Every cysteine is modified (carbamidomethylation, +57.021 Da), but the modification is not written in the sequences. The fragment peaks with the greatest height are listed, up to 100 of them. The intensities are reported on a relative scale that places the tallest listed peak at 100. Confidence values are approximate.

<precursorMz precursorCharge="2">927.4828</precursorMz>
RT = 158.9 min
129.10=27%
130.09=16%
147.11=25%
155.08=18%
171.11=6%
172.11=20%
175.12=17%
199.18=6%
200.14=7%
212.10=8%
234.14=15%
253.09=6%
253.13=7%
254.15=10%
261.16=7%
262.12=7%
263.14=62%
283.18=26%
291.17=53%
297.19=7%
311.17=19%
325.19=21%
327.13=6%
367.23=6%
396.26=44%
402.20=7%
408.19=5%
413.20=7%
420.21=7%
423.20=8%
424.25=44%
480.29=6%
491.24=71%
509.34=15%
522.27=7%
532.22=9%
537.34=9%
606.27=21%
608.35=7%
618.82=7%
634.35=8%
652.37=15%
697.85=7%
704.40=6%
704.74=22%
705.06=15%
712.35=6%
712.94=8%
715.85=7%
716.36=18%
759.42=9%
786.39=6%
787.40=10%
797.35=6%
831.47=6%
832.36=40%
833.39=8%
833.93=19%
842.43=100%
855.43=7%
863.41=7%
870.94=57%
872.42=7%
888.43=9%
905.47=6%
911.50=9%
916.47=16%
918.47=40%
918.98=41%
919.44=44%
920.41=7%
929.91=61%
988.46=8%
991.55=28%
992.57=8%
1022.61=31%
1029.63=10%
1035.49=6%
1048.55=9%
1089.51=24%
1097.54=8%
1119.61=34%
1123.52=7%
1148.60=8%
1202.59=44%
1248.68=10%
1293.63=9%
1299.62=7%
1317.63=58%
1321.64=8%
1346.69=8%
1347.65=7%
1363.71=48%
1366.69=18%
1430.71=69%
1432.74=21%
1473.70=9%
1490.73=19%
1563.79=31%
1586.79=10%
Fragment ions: y1 +K (147.11) | y2 +S (234.14) | y3 +G (291.17) | y4 +E (420.21) | y5 +A (491.24) | y6 +D (606.27) | y8 +PE (832.36) | y9 +R (988.46) | y10 +T (1089.51) | y11 +L (1202.59) | y12 +D (1317.63) | y13 +I (1430.71) | y13^2 (715.85) | y15 +GV (1586.79) | y16^2 +P (842.43) | y17^2 +G (870.94) | b2 +LG (171.11) | b4 +PG (325.19) | b5 +V (424.25) | b6 +I (537.34) | b7 +D (652.37) | b10 +LTR (1022.61) | b12 +PE (1248.68) | b13 +D (1363.71) | b15 +AE (1563.79) | y1-H2O (129.10) | y1-NH3 (130.09) | y4-H2O (402.20) | y12-H2O (1299.62) | b7-H2O (634.35) | b13-NH3 (1346.69) | a4 (297.19) | a5 (396.26) | a6 (509.34) | precursor-H2O^2 (918.47) | int GP (155.08) | int GPG (212.10) | int PGV (254.15) | int GPGV (311.17) | int PGVI (367.23)
Candidate: LGPGVIDLTRPEDAEGSK
Match confidence: very strong
Close rivals: nothing close
Modified residues: none; Molecular formula: C79H132N22O29; Calculated mass: 1852.9531 Da; Precursor mass error: -1.1 ppm; Backbone bonds with an ion: 16 of 17; Protein: Transcription factor SOX-6 (SOX6, P35712); Location: 563-580; Species: Homo sapiens; Observed mass: 1852.951 Da

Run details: Organism: Homo sapiens. Sample details: strain: K562; treatment: none (nuclear proteome); extract: nuclear extract, FASP digest; method: label-free, SAX fractionation; fraction: SAX pH 11. Protein digestion was performed with trypsin. Fragment ions were generated by HCD.